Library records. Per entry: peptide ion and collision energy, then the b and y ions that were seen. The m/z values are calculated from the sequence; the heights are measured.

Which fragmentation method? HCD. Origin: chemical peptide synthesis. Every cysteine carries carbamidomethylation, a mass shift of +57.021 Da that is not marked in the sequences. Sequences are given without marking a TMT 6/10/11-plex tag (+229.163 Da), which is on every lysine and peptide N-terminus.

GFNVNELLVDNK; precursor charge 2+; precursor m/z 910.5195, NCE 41
287.192 54 b1 / 376.276 35 y1 / 434.260 41 b2 / 490.319 86 y2 / 548.303 100 b3 /
605.346 28 y3 / 647.371 31 b4 / 704.414 17 y4 / 761.414 36 b5 / 817.498 11 y5 /
890.457 58 b6 / 930.582 6 y6 / 1003.541 29 b7 / 1059.625 2 y7 / 1116.625 12 b8 /
1173.668 3 y8 / 1215.693 2 b9 / 1330.720 4 b10

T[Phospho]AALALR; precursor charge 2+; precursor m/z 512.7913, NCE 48
175.119 100 y1 / 272.184 3 y5^2 / 288.203 8 y2 / 359.240 13 y3 / 411.184 6 b1 /
472.324 12 y4 / 482.221 5 b2 / 543.361 15 y5 / 553.258 13 b3 / 614.398 16 y6 /
666.343 5 b4 / 737.380 2 b5

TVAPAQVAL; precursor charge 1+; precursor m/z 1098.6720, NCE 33
331.218 23 b1 / 430.286 53 b2 / 501.323 100 b3 / 598.356 13 y6 / 669.413 20 b5 /
797.472 39 b6 / 896.540 22 b7 / 967.577 11 b8

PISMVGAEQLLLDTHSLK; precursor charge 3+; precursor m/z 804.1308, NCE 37
357.229 26 y4^2 / 376.276 72 y1 / 440.307 19 b2 / 465.266 10 y6^2 / 489.360 55 y2 /
521.808 10 y7^2 / 527.339 14 b3 / 576.392 100 y3 / 578.350 7 y8^2 / 634.892 4 y9^2 /
658.380 39 b4 / 713.451 41 y4 / 757.448 50 b5 / 763.443 2 y11^2 / 814.498 66 y5 /
827.472 2 y13^2 / 885.507 51 b7 / 929.525 41 y6 / 961.516 3 b16^2 / 1014.549 35 b8 /
1042.609 30 y7 / 1142.608 34 b9 / 1155.693 14 y8 / 1255.692 14 b10 / 1268.778 3 y9 /
1368.776 6 b11 / 1481.860 2 b12

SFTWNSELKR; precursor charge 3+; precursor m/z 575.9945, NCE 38
175.119 88 y1 / 317.202 29 b1 / 323.234 56 y3^2 / 387.755 7 y4^2 / 431.271 10 y5^2 /
464.271 31 b2 / 488.293 11 y6^2 / 565.318 100 b3 / 581.333 28 y7^2 / 631.856 26 y8^2 /
645.461 7 y3 / 705.391 43 y9^2 / 751.398 31 b4 / 774.503 7 y4 / 776.432 95 b9^2 /
861.536 8 y5 / 865.441 19 b5 / 952.473 9 b6 / 975.578 13 y6 / 1081.515 14 b7 /
1161.658 6 y7 / 1194.599 7 b8

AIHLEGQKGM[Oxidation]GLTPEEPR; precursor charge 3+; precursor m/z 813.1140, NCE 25
175.119 11 y1 / 272.172 100 y2 / 301.207 16 b1 / 401.214 11 y3 / 414.291 21 b2 /
551.350 11 b3 / 627.310 16 y5 / 664.434 5 b4 / 668.411 11 b8^2 / 696.922 5 b9^2 /
793.477 11 b5 / 822.932 11 y13^2

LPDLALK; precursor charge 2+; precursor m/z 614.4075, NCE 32
343.254 94 b1 / 376.276 18 y1 / 440.307 1 b2 / 443.284 6 y6^2 / 489.360 12 y2 /
555.334 31 b3 / 560.397 11 y3 / 668.418 5 b4 / 673.481 36 y4 / 739.455 7 b5 /
788.508 4 y5 / 852.539 5 b6 / 885.561 100 y6